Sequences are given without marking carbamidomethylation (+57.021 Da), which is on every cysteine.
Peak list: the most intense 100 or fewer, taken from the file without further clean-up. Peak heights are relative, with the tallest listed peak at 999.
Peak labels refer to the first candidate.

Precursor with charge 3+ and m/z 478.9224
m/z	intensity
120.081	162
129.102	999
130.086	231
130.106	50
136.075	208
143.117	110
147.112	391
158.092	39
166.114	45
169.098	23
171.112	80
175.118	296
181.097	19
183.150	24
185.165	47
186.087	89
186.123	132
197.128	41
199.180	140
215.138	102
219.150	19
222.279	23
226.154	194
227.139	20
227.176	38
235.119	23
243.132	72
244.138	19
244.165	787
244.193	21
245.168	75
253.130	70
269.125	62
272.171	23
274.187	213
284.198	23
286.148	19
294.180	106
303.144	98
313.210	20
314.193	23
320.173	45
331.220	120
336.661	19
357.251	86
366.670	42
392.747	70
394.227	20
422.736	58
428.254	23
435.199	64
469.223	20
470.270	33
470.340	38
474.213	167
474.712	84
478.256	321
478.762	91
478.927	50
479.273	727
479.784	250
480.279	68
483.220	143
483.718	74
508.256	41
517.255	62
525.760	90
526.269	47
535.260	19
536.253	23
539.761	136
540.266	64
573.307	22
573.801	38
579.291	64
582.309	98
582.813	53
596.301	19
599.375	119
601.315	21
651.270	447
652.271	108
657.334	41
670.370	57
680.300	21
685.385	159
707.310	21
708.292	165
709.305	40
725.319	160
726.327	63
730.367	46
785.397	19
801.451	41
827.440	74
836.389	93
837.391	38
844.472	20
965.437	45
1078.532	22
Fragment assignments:
m/z 147.112: y1 +K
m/z 244.165: y2 +P
m/z 357.251: y3 +L
m/z 470.340: y4 +L
m/z 599.375: y5 +E
m/z 392.747: y7^2 +GK
m/z 320.173: b2 +YR
m/z 435.199: b3 +D
m/z 536.253: b4 +T
m/z 651.270: b5 +D
m/z 708.292: b6 +G
m/z 836.389: b7 +K
m/z 965.437: b8 +E
m/z 483.220: b8^2
m/z 1078.532: b9 +L
m/z 539.761: b9^2
m/z 596.301: b10^2 +L
m/z 129.102: y1-H2O
m/z 130.086: y1-NH3
m/z 226.154: y2-H2O
m/z 227.139: y2-NH3
m/z 303.144: b2-NH3
m/z 474.213: b8-H2O^2
m/z 680.300: a6
m/z 478.927: p^3
m/z 186.123: int(GK)
m/z 199.180: int(LL-CO)
m/z 215.138: int(EL-CO)
m/z 227.176: int(LL)
m/z 243.132: int(EL)
m/z 136.075: Imm-Y
m/z 130.106: y1-H2O M+1
m/z 244.138: int(EL) M+1
m/z 245.168: y2 M+1
m/z 474.712: b8-H2O^2 M+1
m/z 483.718: b8^2 M+1
m/z 540.266: b9^2 M+1
m/z 652.271: b5 M+1
m/z 837.391: b7 M+1
Candidates: {"YRDTDGKELLPK": 0.99}
Modifications: none | Molecular formula: C63H103N17O21 | Calculated monoisotopic mass: 1433.7514 Da | Mass error: -4.2 ppm | Intensity explained: 55% | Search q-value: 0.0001 | Source protein: 6-phosphogluconate dehydrogenase, decarboxylating (Pgd, Q9DCD0) | Location: 242-253 | Observed mass: 1433.745 Da | Stretches of unproven order: Y1-R2

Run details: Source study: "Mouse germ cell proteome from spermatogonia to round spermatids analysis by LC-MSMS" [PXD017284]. Organism: Mus musculus. Conditions of this sample: material: male germ cells; fraction: fraction 2. Protease: trypsin. Mass spectrometer Q Exactive HF, fragmentation HCD.